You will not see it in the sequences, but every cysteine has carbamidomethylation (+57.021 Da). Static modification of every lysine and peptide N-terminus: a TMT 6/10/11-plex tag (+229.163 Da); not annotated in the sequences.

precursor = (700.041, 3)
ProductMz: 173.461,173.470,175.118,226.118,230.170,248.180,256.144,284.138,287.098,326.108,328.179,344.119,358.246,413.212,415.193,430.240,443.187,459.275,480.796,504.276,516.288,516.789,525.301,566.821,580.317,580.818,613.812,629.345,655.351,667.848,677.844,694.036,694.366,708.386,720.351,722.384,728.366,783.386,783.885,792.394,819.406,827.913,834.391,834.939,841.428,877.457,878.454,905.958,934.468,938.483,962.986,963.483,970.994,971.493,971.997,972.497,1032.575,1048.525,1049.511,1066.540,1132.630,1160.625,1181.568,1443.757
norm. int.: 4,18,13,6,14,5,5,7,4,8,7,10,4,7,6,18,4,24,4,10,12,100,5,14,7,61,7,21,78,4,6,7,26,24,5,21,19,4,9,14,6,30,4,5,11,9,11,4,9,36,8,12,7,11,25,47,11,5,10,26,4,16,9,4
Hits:
#1 KQSDDQPWPQPASR - high
Molecular formula: C86[13C]8H146N24[15N]2O28 | Calculated monoisotopic mass: 2097.1009 Da | Share of listed intensity explained: 59% | Cleavages seen: 8 of 13 | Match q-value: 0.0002 | Source protein: Fe2OG dioxygenase domain-containing protein (CTHT_0047190, G0S9U3) | Location: 338-351 | Species: Chaetomium thermophilum | Observed mass: 2097.101 Da
Ions assigned:
- 516.789: b5++
- 655.351: y6
- 580.818: b6++
- 938.483: y8
- 1066.540: y9
- 694.366: precursor-NH3+++
- 459.275: b4++
- 722.384: b8++
- 629.345: b7++
- 430.240: y4
- 1160.625: b6
- 230.170: whole tag
- 175.118: y1
- 1032.575: b5
- 841.428: y7
- 1049.511: y9-NH3
- 1181.568: y10
- 413.212: y4-NH3
- 694.036: precursor-H2O+++
- 284.138: int(PW)
- 328.179: y6++
- 226.118: int(QP)
- 1048.525: y9-H2O
- 834.939: b10++
- 256.144: int(PW-CO)
- 1132.630: a6
- 358.246: b2++
- 1443.757: b8

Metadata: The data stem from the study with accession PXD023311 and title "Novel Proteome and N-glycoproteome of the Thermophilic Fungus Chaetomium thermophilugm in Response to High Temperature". Species sampled: Thermochaetoides thermophila. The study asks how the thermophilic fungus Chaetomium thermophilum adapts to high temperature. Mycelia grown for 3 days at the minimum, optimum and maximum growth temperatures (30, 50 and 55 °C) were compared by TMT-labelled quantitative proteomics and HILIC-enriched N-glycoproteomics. The sample: strain: CGMCC 3.17990; material: mycelium; medium: CCM medium; time: 3 days growth; temperature: 30, 50 and 55 °C mixed in one TMT set; fraction: 3. Digest: trypsin. Instrument used: Q Exactive Plus. Fragmentation used: HCD.